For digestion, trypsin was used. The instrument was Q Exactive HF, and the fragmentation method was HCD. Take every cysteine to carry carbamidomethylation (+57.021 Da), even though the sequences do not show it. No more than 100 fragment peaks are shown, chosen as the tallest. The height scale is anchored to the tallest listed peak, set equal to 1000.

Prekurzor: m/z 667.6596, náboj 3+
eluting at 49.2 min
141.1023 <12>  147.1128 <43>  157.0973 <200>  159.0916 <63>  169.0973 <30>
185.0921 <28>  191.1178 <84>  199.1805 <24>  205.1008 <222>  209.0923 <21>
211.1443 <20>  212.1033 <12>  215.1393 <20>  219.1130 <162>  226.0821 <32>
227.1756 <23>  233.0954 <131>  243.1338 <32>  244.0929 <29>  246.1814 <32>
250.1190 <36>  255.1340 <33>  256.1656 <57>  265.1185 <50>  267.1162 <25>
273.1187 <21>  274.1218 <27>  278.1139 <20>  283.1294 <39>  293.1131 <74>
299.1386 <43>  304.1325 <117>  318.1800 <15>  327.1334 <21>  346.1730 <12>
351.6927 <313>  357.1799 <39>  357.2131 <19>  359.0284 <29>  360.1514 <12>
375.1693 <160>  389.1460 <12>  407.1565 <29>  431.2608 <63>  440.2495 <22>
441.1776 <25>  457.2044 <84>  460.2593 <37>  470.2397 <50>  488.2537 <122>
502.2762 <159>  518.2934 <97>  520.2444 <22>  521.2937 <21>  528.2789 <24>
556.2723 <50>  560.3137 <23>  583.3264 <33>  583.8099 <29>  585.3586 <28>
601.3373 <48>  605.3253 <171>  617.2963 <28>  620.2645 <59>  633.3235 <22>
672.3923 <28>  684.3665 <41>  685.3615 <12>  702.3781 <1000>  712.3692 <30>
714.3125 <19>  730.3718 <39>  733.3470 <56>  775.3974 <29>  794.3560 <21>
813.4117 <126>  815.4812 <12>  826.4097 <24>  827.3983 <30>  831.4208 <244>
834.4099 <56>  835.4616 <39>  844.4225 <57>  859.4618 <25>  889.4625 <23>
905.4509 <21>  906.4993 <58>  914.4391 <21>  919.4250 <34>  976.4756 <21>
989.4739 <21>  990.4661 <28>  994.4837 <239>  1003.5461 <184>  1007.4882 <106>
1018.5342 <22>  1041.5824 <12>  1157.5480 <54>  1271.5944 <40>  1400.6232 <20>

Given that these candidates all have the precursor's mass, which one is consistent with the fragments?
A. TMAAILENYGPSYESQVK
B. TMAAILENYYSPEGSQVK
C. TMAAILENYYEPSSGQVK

Choose C, TMAAILENYYEPSSGQVK.

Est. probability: 0.99
Annotated peaks:
y7: 702.3781
y7++: 351.6927
y8: 831.4208
y9: 994.4837
a2: 205.1008
internal PS-CO: 157.0973
y6: 605.3253
b4: 375.1693
b2: 233.0954
y8-H2O: 813.4117
b5: 488.2537
b3: 304.1325
b9: 1007.4882
y5: 518.2934
internal PSSGQ: 457.2044
internal YE: 293.1131
y4: 431.2608
b8: 844.4225
internal AAI: 256.1656
y10: 1157.5480
internal PSSGQV: 556.2723
internal YE-CO: 265.1185
b5-H2O: 470.2397
b6: 601.3373
y1: 147.1128
internal YY-CO: 299.1386
y7-H2O: 684.3665
y11: 1271.5944
internal LEN: 357.1799
a5: 460.2593
internal NY-CO: 250.1190
b6-H2O: 583.3264
internal LE: 243.1338
y2: 246.1814
internal EN-H2O: 226.0821
b8-NH3: 827.3983
b7-H2O: 712.3692
internal EN: 244.0929
internal ENY: 407.1565
internal PS: 185.0921
b9-NH3: 990.4661
internal MAA: 274.1218
internal NYY: 441.1776
internal IL-CO: 199.1805
b8-H2O: 826.4097
internal IL: 227.1756
b9-H2O: 989.4739
internal SGQ: 273.1187
y9-H2O: 976.4756
internal YY: 327.1334
y12: 1400.6232
internal LE-CO: 215.1393
internal NY: 278.1139
y3-NH3: 357.2131
internal SSGQ: 360.1514
internal ENY-H2O: 389.1460